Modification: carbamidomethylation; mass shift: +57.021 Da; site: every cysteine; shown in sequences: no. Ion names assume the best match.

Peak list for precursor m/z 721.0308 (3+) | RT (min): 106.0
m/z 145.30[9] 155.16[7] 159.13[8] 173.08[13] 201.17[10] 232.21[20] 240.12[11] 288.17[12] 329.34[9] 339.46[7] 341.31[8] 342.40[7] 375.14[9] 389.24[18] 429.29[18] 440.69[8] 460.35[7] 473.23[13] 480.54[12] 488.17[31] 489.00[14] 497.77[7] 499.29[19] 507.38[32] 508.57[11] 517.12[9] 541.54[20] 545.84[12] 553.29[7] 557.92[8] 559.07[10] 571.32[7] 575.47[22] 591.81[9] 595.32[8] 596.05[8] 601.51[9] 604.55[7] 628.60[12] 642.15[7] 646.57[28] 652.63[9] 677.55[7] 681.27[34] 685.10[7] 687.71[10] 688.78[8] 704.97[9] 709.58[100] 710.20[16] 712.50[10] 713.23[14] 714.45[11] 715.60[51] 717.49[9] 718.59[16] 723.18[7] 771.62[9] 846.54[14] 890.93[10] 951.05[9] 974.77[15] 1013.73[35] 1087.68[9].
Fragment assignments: 155.16 -> b2-H2O, 159.13 -> W immonium, 173.08 -> b2, 232.21 -> a3, 288.17 -> y2, 375.14 -> b4, 389.24 -> y3, 460.35 -> a5, 480.54 -> b10 2+, 488.17 -> b5, 489.00 -> b5 isotope, 575.47 -> y4, 646.57 -> y5, 717.49 -> y6, 723.18 -> b14 2+, 846.54 -> y7, 974.77 -> y8
Likeliest peptide: ATSDILSAAEEVQEAAWTLR - high
Chemical formula: C93H149N25O34
Share of listed intensity explained: 27%
Backbone bonds with an ion: 11 of 19
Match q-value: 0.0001
Observed mass: 2160.071 Da
Order not shown by the fragments: A1-T2, S3-D4, L6-E10, E11-V12, L19-R20

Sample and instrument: Organism(s): Methylorubrum extorquens PA1. Experimental condition: strain: PA1; material: bacterial cells. Proteins were proteolysed with trypsin. Tandem mass spectra were obtained on Orbitrap Fusion by means of HCD fragmentation. The fragment scans are low resolution (about ±0.5 m/z).